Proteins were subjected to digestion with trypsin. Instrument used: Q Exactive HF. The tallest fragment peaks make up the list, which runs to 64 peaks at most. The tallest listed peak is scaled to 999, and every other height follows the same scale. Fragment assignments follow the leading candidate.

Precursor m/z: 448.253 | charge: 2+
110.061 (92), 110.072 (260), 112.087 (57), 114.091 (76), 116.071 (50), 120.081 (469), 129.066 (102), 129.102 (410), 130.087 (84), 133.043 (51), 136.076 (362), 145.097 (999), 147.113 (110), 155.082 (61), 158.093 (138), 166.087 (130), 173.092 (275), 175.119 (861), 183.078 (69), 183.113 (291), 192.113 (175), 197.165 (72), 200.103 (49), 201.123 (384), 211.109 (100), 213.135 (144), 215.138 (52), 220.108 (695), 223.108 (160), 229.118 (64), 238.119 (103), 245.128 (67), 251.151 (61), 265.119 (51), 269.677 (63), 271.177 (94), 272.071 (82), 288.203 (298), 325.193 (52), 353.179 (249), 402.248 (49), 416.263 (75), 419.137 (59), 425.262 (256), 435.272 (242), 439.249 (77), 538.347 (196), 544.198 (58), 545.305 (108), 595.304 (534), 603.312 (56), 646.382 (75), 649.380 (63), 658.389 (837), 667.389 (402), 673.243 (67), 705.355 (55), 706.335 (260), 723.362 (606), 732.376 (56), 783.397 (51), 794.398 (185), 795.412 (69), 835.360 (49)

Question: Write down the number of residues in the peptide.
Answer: Residue count: 7.

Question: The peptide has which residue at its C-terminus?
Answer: Arginine (R).

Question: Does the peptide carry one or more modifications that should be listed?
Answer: No, nothing to report.

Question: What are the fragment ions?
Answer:
H immonium: 110.072
R-NH3 immonium: 112.087
y1-NH3: 158.093
y1: 175.119
a2: 201.123
b2-H2O: 211.109
b2: 229.118
y4^2: 269.677
y2-NH3: 271.177
y2: 288.203
y5-H2O^2: 325.193
y3: 425.262
parent-H2O^2: 439.249
y4: 538.347
y5-H2O: 649.380
y5: 667.389

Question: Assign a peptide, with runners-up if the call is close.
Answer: EVELHLR
How sure: confident
Other possibilities: none in contention